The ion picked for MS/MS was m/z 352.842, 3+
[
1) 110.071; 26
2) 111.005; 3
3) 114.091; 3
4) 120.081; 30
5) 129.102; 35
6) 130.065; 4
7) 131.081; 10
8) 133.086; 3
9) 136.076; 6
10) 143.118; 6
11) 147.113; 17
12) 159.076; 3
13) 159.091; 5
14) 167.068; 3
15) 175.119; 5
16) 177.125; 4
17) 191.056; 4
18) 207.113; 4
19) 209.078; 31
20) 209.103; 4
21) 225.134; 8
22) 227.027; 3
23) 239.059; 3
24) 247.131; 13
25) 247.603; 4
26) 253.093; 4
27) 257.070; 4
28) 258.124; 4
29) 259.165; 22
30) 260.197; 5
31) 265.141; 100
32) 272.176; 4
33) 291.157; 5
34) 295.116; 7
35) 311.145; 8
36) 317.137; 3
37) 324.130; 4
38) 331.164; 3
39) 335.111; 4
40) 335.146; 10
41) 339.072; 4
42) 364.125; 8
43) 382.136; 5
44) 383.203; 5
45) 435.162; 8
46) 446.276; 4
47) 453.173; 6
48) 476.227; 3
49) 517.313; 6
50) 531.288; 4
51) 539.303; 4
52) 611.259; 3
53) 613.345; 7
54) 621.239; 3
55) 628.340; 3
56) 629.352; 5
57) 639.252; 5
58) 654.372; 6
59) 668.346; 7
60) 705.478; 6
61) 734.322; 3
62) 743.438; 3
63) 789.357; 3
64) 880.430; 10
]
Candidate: GTEDHAWIK (firm)
Mods: none
Formula: C47H69N13O15
Calculated mass: 1055.5036 Da
Share of listed intensity explained: 28%
Backbone bonds with an ion: 6 of 8
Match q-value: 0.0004
Observed mass: 1055.504 Da
Residues the ladder does not order: G1-T2, E3-D4
Peaks accounted for: y1 +K at 147.113; y2 +I at 260.197; y3 +W at 446.276; y4 +A at 517.313; y5 +H at 654.372; b2 +GT at 159.076; y1-H2O at 129.102; y7-H2O at 880.430; a2 at 131.081; int DHA at 324.130; int EDH-H2O at 364.125; int EDH at 382.136; int EDHA at 453.173; imm H at 110.071; imm W at 159.091

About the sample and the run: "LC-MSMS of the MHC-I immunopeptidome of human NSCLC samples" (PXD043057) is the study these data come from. The biological material was derived from Homo sapiens. Sample conditions: material: lung tumor tissue; clinical group: non-small cell lung carcinoma; extract: MHC class I immunoprecipitation (W6/32), eluted peptides. No protease step here; the peptides were measured undigested. What were the spectra measured on? orbitrap.